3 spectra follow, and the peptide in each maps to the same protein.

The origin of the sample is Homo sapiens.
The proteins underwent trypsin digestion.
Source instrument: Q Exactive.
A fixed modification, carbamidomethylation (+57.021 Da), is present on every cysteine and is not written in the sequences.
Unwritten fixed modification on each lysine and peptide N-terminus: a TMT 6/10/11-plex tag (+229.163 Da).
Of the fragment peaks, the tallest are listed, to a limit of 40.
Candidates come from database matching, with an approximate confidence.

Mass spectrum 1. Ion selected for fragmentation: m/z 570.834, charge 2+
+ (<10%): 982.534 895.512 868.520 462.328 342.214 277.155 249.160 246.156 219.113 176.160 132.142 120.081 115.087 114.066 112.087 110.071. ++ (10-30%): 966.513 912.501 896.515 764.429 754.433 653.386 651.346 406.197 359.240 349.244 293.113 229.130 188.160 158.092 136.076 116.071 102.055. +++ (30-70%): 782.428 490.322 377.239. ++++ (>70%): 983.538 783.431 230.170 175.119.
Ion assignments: y(1) 175.119, y(2) 246.156, y(3) 359.240, y(5) 651.346, y(6) 764.429, b(1) 377.239, b(2) 490.322, b(3) 653.386, b(4) 782.428, b(5) 895.512, y(1)-NH3 158.092, y(2)-NH3 229.130, y(3)-NH3 342.214, a(1) 349.244, a(2) 462.328, a(4) 754.433, internal IY-CO 249.160, internal IY 277.155, internal YE 293.113, internal IYE 406.197, immonium E 102.055, immonium R-NH3 112.087, immonium F 120.081, immonium Y 136.076, tag ion 230.170
Peptide matches:
* FIYEIAR, probability 0.99

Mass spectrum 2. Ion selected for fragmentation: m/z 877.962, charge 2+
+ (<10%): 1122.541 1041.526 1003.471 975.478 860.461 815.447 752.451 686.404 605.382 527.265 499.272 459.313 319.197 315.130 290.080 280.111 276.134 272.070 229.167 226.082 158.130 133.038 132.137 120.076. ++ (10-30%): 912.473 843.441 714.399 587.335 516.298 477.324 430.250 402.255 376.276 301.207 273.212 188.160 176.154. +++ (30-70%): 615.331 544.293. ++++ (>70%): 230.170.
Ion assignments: y(1) 376.276, y(2) 477.324, y(3) 605.382, y(4) 752.451, y(5) 912.473, y(6) 1041.526, b(1) 301.207, b(2) 430.250, b(3) 544.293, b(4) 615.331, b(5) 714.399, b(6) 843.441, b(7) 1003.471, y(2)-H2O 459.313, b(3)-NH3 527.265, a(1) 273.212, a(2) 402.255, a(3) 516.298, a(4) 587.335, a(5) 686.404, a(6) 815.447, a(7) 975.478, internal EC-H2O 272.070, internal FQ 276.134, internal EC 290.080, internal ENA 315.130, tag ion 230.170
Peptide matches:
* AENAVECFQTK, probability 0.99

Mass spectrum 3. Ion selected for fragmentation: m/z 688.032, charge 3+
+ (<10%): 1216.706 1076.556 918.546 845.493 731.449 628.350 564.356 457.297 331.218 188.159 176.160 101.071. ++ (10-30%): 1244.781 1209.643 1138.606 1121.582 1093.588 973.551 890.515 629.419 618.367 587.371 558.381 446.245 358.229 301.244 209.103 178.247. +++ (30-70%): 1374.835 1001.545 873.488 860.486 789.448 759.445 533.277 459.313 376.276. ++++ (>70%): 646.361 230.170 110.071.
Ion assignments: y(1) 376.276, b(2) 446.245, b(3) 533.277, b(4) 646.361, b(5) 759.445, b(6) 873.488, b(7) 1001.545, b(8) 1138.606, b(9) 1209.643, y(2)-CH4SO 459.313, y(3)-CH4SO 558.381, y(4)-CH4SO 629.419, y(5)-CH4SO 789.448, y(6)-CH4SO 860.486, b(4)-H2O 628.350, b(8)-NH3 1121.582, a(1) 331.218, a(4) 618.367, a(5) 731.449, a(6) 845.493, a(7) 973.551, internal HA 209.103, immonium Q 101.071, immonium H 110.071, tag ion 230.170
Peptide matches:
* ESSLLNQHACAVM(+15.99)K, probability 0.98

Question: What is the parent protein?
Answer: Alpha-fetoprotein (AFP, P02771).

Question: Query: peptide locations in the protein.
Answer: FIYEIAR (162-168), AENAVECFQTK (195-205), ESSLLNQHACAVMK (215-228).

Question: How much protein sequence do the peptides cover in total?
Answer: Coverage: 32 of 609 residues, 5%.